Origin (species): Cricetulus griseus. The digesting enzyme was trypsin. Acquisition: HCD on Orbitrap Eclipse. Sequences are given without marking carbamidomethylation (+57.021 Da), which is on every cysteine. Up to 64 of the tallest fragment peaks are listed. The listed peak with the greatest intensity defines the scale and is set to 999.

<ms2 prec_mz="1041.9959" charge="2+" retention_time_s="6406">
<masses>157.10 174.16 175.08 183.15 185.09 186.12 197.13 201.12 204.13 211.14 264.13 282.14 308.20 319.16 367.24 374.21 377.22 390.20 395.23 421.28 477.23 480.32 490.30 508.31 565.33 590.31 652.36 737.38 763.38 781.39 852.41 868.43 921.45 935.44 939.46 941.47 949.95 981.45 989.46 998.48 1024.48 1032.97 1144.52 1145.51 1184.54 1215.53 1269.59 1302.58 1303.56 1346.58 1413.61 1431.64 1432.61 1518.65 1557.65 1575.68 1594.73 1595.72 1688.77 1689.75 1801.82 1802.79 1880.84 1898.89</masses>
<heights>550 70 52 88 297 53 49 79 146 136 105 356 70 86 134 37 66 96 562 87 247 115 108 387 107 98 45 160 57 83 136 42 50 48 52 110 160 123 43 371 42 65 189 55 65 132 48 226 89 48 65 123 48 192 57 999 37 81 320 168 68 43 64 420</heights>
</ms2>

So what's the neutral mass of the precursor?
2081.977 Da, which is the difference m/z − 1.00728 multiplied by 2.

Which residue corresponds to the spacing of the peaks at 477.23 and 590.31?
With a residue mass of 113.08, leucine or isoleucine (L/I) matches the gap of 113.08.

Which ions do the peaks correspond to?
157.10 = a2 | 183.15 = internal PL-CO | 185.09 = b2 | 186.12 = y2-H2O | 201.12 = internal LS | 204.13 = y2 | 211.14 = internal PL | 264.13 = b3-H2O | 282.14 = b3 | 308.20 = internal PPL | 319.16 = y3 | 367.24 = a4 | 377.22 = b4-H2O | 390.20 = y4 | 395.23 = b4 | 421.28 = internal PPLI | 477.23 = y5 | 480.32 = a5 | 490.30 = b5-H2O | 508.31 = b5 | 565.33 = b6 | 590.31 = y6 | 652.36 = b7 | 737.38 = y7 | 852.41 = y8 | 868.43 = b9 | 921.45 = b10-H2O | 949.95 = y18++ | 981.45 = y9 | 989.46 = y19-H2O++ | 998.48 = y19++ | 1144.52 = y10 | 1302.58 = y12 | 1413.61 = y13-H2O | 1431.64 = y13 | 1518.65 = y14 | 1557.65 = y15-H2O | 1575.68 = y15 | 1688.77 = y16 | 1801.82 = y17 | 1898.89 = y18

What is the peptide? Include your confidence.
SPPLIGSESAYEDFLSADGK - almost certain

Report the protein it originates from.
Microtubule-associated protein 1B isoform X2 (Map1b, A0A9J7GQS9), residues 1435 to 1454 (other genes whose proteins hold it: 1).